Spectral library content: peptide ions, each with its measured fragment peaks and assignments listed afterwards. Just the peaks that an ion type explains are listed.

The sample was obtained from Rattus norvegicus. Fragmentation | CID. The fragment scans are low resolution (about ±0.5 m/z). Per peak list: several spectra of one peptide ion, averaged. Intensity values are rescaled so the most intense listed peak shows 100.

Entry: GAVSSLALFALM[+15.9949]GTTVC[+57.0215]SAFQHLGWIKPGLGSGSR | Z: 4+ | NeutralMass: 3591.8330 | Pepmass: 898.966
586.3, 5% (b7)
699.3, 11% (b8)
700.3, 3% (b8 M+1)
846.2, 15% (b9)
847.2, 7% (b9 M+1)
916.4, 11% (y26³⁺)
917.2, 13% (b10)
965.6, 39% (y27³⁺)
1027.1, 100% (y29³⁺)
1029.4, 10% (y19²⁺)
1093.6, 9% (y31³⁺)
1122.8, 33% (y32³⁺)
Assignment confidence: 0.99

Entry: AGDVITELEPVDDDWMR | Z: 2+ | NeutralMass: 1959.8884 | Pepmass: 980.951
456.2, 3% (b5)
492.3, 3% (y3)
607.2, 3% (y4)
668.3, 5% (b7-H2O)
686.4, 5% (b7)
722.2, 5% (y5)
781.2, 6% (b8-H2O)
799.3, 15% (b8)
800.4, 6% (b8 M+1)
837.3, 6% (y6)
900.4, 3% (a9)
910.3, 15% (b9-H2O)
911.3, 5% (b9-H2O M+1)
928.3, 50% (b9)
929.3, 18% (b9 M+1)
945.5, 4% (y16²⁺)
1033.3, 100% (y8)
1034.4, 43% (y8 M+1)
1124.4, 4% (b11)
1144.4, 9% (y9-H2O)
1162.4, 35% (y9)
1163.4, 15% (y9 M+1)
1275.5, 14% (y10)
1276.5, 8% (y10 M+1)
1404.5, 5% (y11)
1405.6, 3% (y11 M+1)
1505.6, 11% (y12)
1506.6, 8% (y12 M+1)
Assignment confidence: 0.99

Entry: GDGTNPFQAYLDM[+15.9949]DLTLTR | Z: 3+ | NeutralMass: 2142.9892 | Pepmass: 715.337
276.3, 20% (y2)
389.3, 31% (y3)
445.2, 20% (b5)
490.5, 100% (y4)
491.4, 19% (y4 M+1)
547.5, 39% (y9²⁺)
603.5, 17% (y5)
629.1, 26% (y10²⁺)
655.5, 10% (y11-H2O²⁺)
664.5, 36% (y11²⁺)
671.5, 8% (b7-H2O)
689.4, 10% (b7)
700.5, 8% (y6-H2O)
728.7, 14% (y12²⁺)
771.6, 22% (b14²⁺)
799.3, 7% (b8-H2O)
817.3, 12% (b8)
827.9, 55% (b15²⁺)
841.5, 25% (y14-H2O²⁺)
850.6, 78% (y14²⁺)
869.5, 27% (b16-H2O²⁺)
878.6, 60% (b16²⁺)
888.4, 12% (b9)
907.7, 18% (y15²⁺)
925.9, 63% (b17-H2O²⁺)
934.9, 14% (b17²⁺)
976.6, 14% (b18-H2O²⁺)
985.3, 45% (b18²⁺)
986.6, 15% (y17²⁺)
1033.5, 8% (b10-H2O)
1051.3, 17% (b10)
1164.4, 18% (b11)
1165.5, 9% (b11 M+1)
Assignment confidence: 0.99